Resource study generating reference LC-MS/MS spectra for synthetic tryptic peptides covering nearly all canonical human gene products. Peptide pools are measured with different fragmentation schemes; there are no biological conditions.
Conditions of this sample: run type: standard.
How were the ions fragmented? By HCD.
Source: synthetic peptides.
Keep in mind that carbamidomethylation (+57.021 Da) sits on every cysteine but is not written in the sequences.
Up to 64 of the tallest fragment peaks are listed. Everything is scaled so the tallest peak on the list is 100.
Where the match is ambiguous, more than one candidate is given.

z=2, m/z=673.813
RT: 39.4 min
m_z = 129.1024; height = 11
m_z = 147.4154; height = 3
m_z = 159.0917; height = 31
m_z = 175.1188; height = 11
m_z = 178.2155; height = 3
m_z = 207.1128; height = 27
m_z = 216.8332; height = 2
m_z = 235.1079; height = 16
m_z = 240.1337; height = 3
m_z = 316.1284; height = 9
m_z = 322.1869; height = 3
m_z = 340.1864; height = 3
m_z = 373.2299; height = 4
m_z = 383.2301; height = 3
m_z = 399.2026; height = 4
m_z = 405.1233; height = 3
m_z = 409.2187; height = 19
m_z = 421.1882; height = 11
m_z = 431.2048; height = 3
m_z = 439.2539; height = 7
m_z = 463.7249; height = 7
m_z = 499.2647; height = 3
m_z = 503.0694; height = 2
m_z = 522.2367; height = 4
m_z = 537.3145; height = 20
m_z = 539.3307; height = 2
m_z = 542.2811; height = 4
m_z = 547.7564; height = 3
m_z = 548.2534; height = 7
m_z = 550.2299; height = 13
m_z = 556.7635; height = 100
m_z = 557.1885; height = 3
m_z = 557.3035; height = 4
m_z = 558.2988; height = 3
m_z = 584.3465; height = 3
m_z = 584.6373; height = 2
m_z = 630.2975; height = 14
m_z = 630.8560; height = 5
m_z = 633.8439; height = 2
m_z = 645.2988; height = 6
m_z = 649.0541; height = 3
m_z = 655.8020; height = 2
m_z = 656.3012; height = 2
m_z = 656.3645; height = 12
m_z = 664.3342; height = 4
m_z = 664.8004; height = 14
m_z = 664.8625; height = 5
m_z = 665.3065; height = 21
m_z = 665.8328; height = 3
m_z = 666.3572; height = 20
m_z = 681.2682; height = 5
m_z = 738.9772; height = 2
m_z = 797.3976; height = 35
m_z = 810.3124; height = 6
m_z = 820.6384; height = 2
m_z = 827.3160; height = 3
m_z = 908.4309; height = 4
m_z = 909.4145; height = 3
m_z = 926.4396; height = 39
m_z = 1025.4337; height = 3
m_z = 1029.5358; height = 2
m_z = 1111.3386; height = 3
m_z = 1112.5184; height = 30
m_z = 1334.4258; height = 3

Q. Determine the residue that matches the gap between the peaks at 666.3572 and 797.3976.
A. The residue matching the gap of 131.0404 is methionine (M), residue mass 131.0405.

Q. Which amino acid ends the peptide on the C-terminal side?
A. Arginine, written R.

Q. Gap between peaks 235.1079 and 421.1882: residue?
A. The match is tryptophan (W): gap 186.0803, residue mass 186.0793.

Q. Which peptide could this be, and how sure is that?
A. SFWEMEKSFR (0.99)

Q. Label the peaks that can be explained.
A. 159.0917: immonium W | 175.1188: y1 | 207.1128: a2 | 235.1079: b2 | 316.1284: internal WE | 322.1869: y2 | 399.2026: y6(2+) | 409.2187: y3 | 421.1882: b3 | 463.7249: y7(2+) | 522.2367: a4 | 537.3145: y4 | 547.7564: y8-H2O(2+) | 548.2534: y8-NH3(2+) | 550.2299: b4 | 556.7635: y8(2+) | 630.2975: y9(2+) | 665.3065: precursor-NH3(2+) | 666.3572: y5 | 681.2682: b5 | 797.3976: y6 | 810.3124: b6 | 908.4309: y7-H2O | 909.4145: y7-NH3 | 926.4396: y7 | 1025.4337: b8 | 1112.5184: y8